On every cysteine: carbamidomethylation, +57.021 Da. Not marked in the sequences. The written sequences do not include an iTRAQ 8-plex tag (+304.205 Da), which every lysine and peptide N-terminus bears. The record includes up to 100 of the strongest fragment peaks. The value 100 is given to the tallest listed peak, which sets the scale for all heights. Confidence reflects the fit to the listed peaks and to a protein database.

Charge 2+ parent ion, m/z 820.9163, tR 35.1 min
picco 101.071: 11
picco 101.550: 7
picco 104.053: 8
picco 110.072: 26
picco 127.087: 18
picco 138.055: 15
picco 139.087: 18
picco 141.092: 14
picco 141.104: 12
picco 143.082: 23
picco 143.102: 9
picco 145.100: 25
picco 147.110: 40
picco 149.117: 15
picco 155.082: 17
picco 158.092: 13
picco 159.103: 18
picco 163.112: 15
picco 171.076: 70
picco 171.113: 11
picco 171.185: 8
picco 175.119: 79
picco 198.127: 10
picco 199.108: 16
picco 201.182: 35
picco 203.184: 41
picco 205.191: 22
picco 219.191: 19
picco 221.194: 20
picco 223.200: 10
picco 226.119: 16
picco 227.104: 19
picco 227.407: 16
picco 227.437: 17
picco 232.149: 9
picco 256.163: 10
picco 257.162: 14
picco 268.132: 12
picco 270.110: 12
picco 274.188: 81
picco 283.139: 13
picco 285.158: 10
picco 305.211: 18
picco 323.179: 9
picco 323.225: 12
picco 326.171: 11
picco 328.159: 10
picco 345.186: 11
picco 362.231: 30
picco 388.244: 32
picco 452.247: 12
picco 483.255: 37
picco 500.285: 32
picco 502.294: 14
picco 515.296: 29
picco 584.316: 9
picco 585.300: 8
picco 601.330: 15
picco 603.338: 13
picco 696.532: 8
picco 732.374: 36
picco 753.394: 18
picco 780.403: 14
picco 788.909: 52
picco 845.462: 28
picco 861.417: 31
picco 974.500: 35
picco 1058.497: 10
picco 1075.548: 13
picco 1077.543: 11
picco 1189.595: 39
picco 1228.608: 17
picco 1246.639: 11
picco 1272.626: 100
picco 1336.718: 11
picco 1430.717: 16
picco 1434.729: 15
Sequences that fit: {"M(+15.99)NTLEMTPEVR": "firm, 99%"}
PTMs: oxidation on M1
Formula: C61[13C]7H117N18[15N]O23S2
Residues the ladder does not order: P8-E9
Interpreted peaks: 104.053 M immonium, 158.092 y1-NH3, 175.119 y1, 257.162 y2-NH3, 274.188 y2, 305.211 tag ion, 326.171 internal PEV, 452.247 b1, 483.255 y4-NH3, 500.285 y4, 502.294 b2-CH4SO, 601.330 y5, 603.338 b3-CH4SO, 732.374 y6, 861.417 y7, 974.500 y8, 1075.548 y9, 1189.595 y10

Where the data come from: The biological material was derived from Capra hircus. Experimental condition: strain: Anhui white goat; material: ovary; itraq mix: prepubertal and pubertal ovaries. enzyme=trypsin. MS/MS acquired on Q Exactive HF.